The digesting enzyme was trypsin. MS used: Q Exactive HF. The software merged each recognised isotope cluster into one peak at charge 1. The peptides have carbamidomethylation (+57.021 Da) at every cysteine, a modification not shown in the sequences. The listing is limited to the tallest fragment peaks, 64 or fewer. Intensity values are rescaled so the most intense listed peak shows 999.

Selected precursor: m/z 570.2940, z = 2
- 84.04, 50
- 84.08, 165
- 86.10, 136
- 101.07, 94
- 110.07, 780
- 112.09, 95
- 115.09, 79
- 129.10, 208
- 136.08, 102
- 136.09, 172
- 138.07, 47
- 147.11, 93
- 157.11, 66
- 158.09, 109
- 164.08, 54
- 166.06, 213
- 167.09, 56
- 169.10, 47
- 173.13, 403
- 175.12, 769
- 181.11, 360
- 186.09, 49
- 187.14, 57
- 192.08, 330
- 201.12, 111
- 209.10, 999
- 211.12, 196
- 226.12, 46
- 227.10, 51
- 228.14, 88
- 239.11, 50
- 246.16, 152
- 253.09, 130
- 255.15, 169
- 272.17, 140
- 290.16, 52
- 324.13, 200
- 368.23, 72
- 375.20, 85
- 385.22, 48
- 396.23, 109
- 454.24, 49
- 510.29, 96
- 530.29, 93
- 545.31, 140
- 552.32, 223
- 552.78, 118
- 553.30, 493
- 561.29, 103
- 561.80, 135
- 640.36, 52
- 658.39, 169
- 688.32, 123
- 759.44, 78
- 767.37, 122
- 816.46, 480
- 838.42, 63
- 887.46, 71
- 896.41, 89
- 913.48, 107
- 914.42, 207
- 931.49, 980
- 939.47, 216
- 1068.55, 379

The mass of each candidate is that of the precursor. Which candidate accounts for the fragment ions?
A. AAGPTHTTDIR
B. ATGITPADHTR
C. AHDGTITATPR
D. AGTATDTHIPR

C: AHDGTITATPR. The matched b and y ions number 2 for A, 2 for B, 11 for C and 3 for D.

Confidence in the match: very high
Matched peaks:
m/z 209.10: b2
m/z 931.49: y9
m/z 110.07: immonium H
m/z 175.12: y1
m/z 816.46: y8
m/z 1068.55: y10
m/z 181.11: a2
m/z 324.13: b3
m/z 255.15: y2-NH3
m/z 658.39: y6
m/z 272.17: y2
m/z 545.31: y5
m/z 86.10: immonium L/I
m/z 253.09: internal HD
m/z 767.37: b8
m/z 158.09: y1-NH3
m/z 913.48: y9-H2O
m/z 561.29: p-H2O++
m/z 112.09: immonium R-NH3
m/z 759.44: y7
m/z 157.11: y1-H2O